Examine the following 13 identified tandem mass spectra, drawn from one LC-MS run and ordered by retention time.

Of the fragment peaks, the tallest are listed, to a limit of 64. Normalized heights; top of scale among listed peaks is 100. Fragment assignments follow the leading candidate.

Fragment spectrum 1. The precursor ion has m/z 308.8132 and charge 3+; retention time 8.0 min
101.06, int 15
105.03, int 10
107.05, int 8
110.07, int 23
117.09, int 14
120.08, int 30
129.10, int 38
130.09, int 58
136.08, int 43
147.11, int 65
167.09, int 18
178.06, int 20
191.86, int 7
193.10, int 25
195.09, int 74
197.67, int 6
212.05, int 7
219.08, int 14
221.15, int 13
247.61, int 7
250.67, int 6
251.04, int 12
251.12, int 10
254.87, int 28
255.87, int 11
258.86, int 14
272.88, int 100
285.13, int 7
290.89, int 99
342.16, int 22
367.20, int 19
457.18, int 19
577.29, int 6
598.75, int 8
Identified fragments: 147.11 = y1 | 367.20 = y3 | 195.09 = b2 | 342.16 = b3 | 457.18 = b4 | 129.10 = y1-18 | 130.09 = y1-17 | 167.09 = a2 | 110.07 = imm H | 120.08 = imm F | 136.08 = imm Y
Best hit: GHFDTGYK 99%

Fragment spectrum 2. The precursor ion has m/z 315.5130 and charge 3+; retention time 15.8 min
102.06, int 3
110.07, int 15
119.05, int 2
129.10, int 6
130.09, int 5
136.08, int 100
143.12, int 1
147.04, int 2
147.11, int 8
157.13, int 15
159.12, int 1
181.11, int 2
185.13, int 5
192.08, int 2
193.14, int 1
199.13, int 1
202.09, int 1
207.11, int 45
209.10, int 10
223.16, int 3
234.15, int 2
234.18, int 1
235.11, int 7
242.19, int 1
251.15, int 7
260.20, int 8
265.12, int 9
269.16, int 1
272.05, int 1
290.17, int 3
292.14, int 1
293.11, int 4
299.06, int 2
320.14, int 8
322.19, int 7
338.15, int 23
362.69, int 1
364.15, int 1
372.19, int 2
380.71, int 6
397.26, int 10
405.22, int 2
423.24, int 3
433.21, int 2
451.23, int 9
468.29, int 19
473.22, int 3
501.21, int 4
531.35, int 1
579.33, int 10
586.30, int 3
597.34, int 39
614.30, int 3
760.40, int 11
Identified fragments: 147.11 = y1 | 260.20 = y2 | 397.26 = y3 | 199.13 = y3^2+ | 468.29 = y4 | 597.34 = y5 | 760.40 = y6 | 380.71 = y6^2+ | 185.13 = b2 | 129.10 = y1-18 | 130.09 = y1-17 | 242.19 = y2-18 | 579.33 = y5-18 | 290.17 = y5-18^2+ | 372.19 = y6-17^2+ | 157.13 = a2 | 181.11 = int(AH-28) | 207.11 = int(AY-28) | 209.10 = int(AH) | 223.16 = int(HL-28) | 235.11 = int(AY) | 251.15 = int(HL) | 265.12 = int(YE-28) | 293.11 = int(YE) | 320.14 = int(EAH-18) | 322.19 = int(AHL) | 338.15 = int(EAH) | 364.15 = int(AYE) | 451.23 = int(EAHL) | 501.21 = int(YEAH) | 102.06 = imm E | 110.07 = imm H | 136.08 = imm Y
Best hit: LAYEAHLK 99%

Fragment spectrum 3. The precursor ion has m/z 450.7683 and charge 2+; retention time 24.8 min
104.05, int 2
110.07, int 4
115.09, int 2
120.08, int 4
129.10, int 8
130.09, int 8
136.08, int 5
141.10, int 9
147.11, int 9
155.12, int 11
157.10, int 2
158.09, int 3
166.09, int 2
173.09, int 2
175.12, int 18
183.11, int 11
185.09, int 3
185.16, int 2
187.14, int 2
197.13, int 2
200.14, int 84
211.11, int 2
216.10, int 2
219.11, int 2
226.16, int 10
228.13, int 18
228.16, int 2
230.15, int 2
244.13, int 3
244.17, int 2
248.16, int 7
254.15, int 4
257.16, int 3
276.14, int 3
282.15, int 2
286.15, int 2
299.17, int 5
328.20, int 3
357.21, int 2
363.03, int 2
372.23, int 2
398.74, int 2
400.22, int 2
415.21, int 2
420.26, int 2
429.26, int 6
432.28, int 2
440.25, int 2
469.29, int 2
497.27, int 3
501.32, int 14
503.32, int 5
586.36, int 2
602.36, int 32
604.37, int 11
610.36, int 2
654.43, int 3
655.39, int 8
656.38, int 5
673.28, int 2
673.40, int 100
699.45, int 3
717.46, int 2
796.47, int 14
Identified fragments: 175.12 = y1 | 501.32 = y5 | 602.36 = y6 | 673.40 = y7 | 228.13 = b2 | 299.17 = b3 | 400.22 = b4 | 158.09 = y1-17 | 257.16 = y2-17 | 655.39 = y7-18 | 656.38 = y7-17 | 328.20 = y7-18^2+ | 211.11 = b2-17 | 282.15 = b3-17 | 200.14 = a2 | 173.09 = int(AT) | 216.10 = int(TGG)
Best hit: NIATGGLVR 98%

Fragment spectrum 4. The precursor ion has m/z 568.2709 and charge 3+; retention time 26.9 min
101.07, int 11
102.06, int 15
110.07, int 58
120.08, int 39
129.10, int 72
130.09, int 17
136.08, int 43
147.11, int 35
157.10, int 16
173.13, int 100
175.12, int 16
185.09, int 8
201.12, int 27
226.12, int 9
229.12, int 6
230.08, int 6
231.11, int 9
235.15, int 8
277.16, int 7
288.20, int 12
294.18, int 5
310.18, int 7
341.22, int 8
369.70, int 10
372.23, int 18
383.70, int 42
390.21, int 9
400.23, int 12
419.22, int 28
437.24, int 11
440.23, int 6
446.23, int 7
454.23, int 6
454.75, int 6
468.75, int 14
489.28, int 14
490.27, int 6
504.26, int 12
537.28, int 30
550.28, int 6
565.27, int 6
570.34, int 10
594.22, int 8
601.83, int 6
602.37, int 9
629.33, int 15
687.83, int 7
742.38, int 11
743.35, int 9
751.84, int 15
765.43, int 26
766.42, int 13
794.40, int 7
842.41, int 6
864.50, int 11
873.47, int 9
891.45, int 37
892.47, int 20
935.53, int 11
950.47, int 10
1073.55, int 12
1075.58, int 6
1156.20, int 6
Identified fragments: 147.11 = y1 | 310.18 = y2 | 794.40 = y6 | 891.45 = y7 | 446.23 = y7^2+ | 565.27 = y9^2+ | 751.84 = y12^2+ | 201.12 = b2 | 129.10 = y1-18 | 130.09 = y1-17 | 173.13 = a2 | 454.23 = int(PELN) | 101.07 = imm Q | 102.06 = imm E | 110.07 = imm H | 136.08 = imm Y
Best hit: SLEDETHPELNQYK 90%

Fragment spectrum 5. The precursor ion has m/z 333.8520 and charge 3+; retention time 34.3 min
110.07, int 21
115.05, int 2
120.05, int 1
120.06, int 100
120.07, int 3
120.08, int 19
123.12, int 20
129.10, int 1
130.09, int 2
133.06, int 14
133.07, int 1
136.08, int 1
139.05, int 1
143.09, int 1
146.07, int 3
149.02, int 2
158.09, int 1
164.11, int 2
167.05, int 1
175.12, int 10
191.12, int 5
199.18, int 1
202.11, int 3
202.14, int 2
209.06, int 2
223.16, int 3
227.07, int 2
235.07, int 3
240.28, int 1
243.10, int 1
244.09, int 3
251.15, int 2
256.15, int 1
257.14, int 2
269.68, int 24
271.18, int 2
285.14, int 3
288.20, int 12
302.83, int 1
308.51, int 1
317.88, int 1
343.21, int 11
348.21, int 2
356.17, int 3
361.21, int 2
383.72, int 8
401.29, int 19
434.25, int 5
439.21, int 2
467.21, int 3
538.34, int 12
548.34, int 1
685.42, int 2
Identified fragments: 175.12 = y1 | 288.20 = y2 | 401.29 = y3 | 538.34 = y4 | 269.68 = y4^2+ | 685.42 = y5 | 343.21 = y5^2+ | 244.09 = b2 | 158.09 = y1-17 | 271.18 = y2-17 | 434.25 = y7-17^2+ | 227.07 = b2-17 | 223.16 = int(HI-28) | 251.15 = int(HI) | 257.14 = int(FH-28) | 285.14 = int(FH) | 356.17 = int(AFH) | 110.07 = imm H | 120.08 = imm F
Best hit: DQAFHILR 99%

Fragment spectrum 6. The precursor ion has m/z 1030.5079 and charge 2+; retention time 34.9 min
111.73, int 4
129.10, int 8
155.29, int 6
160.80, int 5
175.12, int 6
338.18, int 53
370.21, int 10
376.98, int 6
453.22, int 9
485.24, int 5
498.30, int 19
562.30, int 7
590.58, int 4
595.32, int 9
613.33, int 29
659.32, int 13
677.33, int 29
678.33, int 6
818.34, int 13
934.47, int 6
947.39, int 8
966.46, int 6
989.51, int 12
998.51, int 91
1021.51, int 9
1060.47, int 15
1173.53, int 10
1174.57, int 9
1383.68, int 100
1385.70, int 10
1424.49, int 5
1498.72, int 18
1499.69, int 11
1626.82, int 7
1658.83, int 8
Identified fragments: 175.12 = y1 | 338.18 = y2 | 453.22 = y3 | 818.34 = y6 | 947.39 = y7 | 1060.47 = y8 | 1383.68 = y11 | 1498.72 = y12 | 1626.82 = y13 | 966.46 = y16^2+ | 562.30 = b5 | 677.33 = b6 | 370.21 = b4-64 | 498.30 = b5-64 | 659.32 = b6-18 | 613.33 = b11-17^2+ | 998.51 = p-64^2+ | 1021.51 = p-18^2+
Best hit: KGTM[Oxidation]KDPIIIESYDDYR 99%

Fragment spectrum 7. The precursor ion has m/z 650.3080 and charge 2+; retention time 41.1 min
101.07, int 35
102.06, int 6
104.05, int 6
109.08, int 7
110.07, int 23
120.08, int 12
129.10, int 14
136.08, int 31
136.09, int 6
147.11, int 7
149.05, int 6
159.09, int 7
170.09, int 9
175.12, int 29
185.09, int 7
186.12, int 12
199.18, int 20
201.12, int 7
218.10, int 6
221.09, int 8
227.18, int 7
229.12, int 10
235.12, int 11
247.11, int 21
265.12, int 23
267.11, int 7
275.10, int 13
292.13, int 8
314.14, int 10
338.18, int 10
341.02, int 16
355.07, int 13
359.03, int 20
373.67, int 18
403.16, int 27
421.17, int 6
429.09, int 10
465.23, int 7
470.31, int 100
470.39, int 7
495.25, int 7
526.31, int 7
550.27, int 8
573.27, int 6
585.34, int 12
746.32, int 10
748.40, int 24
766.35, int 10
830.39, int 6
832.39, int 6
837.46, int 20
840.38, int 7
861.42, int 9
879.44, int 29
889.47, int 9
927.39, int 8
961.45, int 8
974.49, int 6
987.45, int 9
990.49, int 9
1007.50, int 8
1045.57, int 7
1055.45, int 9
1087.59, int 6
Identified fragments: 175.12 = y1 | 470.31 = y4 | 585.34 = y5 | 748.40 = y6 | 879.44 = y7 | 1007.50 = y8 | 421.17 = b3 | 990.49 = y8-17 | 495.25 = y8-18^2+ | 275.10 = b2-18 | 403.16 = b3-18 | 102.06 = a1 | 265.12 = a2 | 292.13 = int(YQ) | 101.07 = imm Q | 104.05 = imm M | 136.08 = imm Y
Best hit: EYQMYDPVVR 99%

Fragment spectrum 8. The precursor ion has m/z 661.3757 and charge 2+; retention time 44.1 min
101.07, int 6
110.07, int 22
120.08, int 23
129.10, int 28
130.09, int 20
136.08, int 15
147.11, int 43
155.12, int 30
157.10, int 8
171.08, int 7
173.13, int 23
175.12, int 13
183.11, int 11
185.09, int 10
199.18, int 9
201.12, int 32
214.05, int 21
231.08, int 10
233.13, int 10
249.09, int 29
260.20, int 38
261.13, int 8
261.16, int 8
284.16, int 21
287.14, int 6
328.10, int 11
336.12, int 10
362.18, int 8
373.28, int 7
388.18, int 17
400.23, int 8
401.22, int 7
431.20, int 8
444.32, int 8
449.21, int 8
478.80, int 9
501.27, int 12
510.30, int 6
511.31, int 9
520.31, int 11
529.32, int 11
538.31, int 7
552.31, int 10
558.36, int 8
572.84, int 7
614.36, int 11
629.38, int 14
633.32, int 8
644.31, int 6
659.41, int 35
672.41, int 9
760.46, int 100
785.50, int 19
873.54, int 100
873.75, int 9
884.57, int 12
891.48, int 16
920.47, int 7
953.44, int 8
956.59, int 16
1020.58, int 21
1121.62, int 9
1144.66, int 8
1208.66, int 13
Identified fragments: 147.11 = y1 | 260.20 = y2 | 373.28 = y3 | 444.32 = y4 | 558.36 = y5 | 659.41 = y6 | 760.46 = y7 | 873.54 = y8 | 1020.58 = y9 | 1121.62 = y10 | 1208.66 = y11 | 201.12 = b2 | 449.21 = b4 | 129.10 = y1-18 | 130.09 = y1-17 | 956.59 = y9-64 | 552.31 = y10-18^2+ | 1144.66 = y11-64 | 183.11 = b2-18 | 284.16 = b3-18 | 431.20 = b4-18 | 173.13 = a2 | 629.38 = p-64^2+ | 231.08 = int(TM[Oxidation]-18) | 233.13 = int(M[Oxidation]L-28) | 249.09 = int(TM[Oxidation]) | 261.13 = int(M[Oxidation]L) | 287.14 = int(TNA) | 336.12 = int(STM[Oxidation]) | 362.18 = int(TM[Oxidation]L) | 388.18 = int(TTNA)
Best hit: LSTM[Oxidation]LTTNAILK 99%

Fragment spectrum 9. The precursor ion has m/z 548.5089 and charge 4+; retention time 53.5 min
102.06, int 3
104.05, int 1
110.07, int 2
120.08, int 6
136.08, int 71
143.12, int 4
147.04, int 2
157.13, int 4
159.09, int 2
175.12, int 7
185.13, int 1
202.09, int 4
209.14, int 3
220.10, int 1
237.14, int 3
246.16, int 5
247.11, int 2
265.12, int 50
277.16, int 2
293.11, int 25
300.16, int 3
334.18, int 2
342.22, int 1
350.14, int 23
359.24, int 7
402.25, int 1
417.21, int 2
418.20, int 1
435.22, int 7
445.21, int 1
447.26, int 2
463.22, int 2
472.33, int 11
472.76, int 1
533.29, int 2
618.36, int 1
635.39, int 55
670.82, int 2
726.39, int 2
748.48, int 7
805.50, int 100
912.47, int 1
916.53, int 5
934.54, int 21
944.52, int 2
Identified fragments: 175.12 = y1 | 402.25 = y3 | 533.29 = y4 | 670.82 = y10^2+ | 237.14 = b2 | 209.14 = a2 | 102.06 = imm E | 104.05 = imm M | 110.07 = imm H | 120.08 = imm F | 136.08 = imm Y | 159.09 = imm W
Best hit: HVPDSEWPRDYEFMNIR 90%
Likely co-fragmented peptide: YEGIYLIAR [z=2] - 246.16 = y2 | 293.11 = b2 | 350.14 = b3 | 359.24 = y3 | 463.22 = b4 | 472.33 = y4 | 635.39 = y5 | 748.48 = y6 | 805.50 = y7 | 934.54 = y8

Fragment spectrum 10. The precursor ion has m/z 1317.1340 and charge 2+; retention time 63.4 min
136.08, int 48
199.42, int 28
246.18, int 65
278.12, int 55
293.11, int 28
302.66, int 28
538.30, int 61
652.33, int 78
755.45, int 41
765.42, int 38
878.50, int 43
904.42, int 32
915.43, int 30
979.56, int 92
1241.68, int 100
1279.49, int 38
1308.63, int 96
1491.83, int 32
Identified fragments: 246.18 = y2 | 538.30 = y4 | 652.33 = y5 | 765.42 = y6 | 878.50 = y7 | 979.56 = y8 | 1241.68 = y10 | 1491.83 = y12 | 1279.49 = b10 | 1308.63 = p-17^2+ | 278.12 = int(YN) | 293.11 = int(YE) | 136.08 = imm Y
Best hit: ETYNYNNNEHIYVTLLNYEVK 90%

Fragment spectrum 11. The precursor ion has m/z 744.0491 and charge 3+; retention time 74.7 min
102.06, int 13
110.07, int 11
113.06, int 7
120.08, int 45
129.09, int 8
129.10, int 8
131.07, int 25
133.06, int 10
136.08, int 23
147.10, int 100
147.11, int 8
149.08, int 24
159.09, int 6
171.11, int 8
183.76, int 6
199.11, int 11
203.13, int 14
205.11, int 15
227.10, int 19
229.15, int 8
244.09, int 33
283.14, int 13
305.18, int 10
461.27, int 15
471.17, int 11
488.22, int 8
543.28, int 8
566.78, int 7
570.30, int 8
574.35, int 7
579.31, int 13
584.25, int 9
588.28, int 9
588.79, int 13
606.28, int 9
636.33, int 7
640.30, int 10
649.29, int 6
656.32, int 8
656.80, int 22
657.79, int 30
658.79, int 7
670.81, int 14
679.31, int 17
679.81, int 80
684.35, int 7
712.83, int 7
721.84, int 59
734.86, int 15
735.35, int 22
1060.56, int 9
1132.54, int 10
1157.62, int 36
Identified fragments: 147.11 = y1 | 305.18 = y3 | 461.27 = y5 | 574.35 = y6 | 1060.56 = y10 | 1157.62 = y11 | 579.31 = y11^2+ | 244.09 = b2 | 129.10 = y1-18 | 570.30 = y11-18^2+ | 471.17 = int(PEED) | 102.06 = imm E | 120.08 = imm F
Best hit: DQIVNNFELPEEDIIGVSAK 90%

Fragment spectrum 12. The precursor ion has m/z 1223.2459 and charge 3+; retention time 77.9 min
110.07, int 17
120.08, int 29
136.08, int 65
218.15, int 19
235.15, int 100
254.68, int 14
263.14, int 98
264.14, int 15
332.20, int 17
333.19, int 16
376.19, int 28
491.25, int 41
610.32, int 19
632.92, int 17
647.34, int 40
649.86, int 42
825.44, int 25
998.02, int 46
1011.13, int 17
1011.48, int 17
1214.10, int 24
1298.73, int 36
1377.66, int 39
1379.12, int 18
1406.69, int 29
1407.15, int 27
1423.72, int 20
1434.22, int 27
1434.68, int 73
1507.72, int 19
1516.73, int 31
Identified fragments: 218.15 = y2 | 332.20 = y3 | 647.34 = y6 | 1298.73 = y12 | 649.86 = y12^2+ | 825.44 = y15^2+ | 998.02 = y18^2+ | 263.14 = b2 | 491.25 = b4 | 235.15 = a2 | 110.07 = imm H | 120.08 = imm F | 136.08 = imm Y
Best hit: YVLDFYGGPDDENGMPTFHVDVRPALDSLDNAK 90%

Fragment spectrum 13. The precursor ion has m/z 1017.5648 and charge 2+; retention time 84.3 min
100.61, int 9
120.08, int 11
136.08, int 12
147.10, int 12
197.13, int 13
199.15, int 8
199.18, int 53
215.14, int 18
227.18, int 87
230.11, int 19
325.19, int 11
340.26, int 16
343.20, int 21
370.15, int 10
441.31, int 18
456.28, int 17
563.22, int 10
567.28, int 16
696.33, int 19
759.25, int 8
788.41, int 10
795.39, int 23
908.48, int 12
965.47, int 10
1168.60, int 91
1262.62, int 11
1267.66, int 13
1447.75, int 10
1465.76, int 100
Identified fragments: 567.28 = y5 | 696.33 = y6 | 795.39 = y7 | 908.48 = y8 | 1168.60 = y10 | 1267.66 = y11 | 1465.76 = y13 | 227.18 = b2 | 340.26 = b3 | 441.31 = b4 | 1447.75 = y13-18 | 788.41 = y14-18^2+ | 199.18 = a2 | 197.13 = int(VP) | 215.14 = int(IT) | 230.11 = int(TQ) | 325.19 = int(ITQ-18) | 343.20 = int(ITQ) | 456.28 = int(IITQ) | 120.08 = imm F | 136.08 = imm Y
Best hit: LIITQPTVPYLVEFTDGK 99%

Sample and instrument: Sample species: Saccharomyces cerevisiae. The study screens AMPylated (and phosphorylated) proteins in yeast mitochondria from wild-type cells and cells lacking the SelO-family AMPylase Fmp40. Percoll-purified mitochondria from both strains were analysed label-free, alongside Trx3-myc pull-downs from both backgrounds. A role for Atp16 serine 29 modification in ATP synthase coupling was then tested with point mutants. The enzyme used for digestion was trypsin. The peptide ions were fragmented by HCD.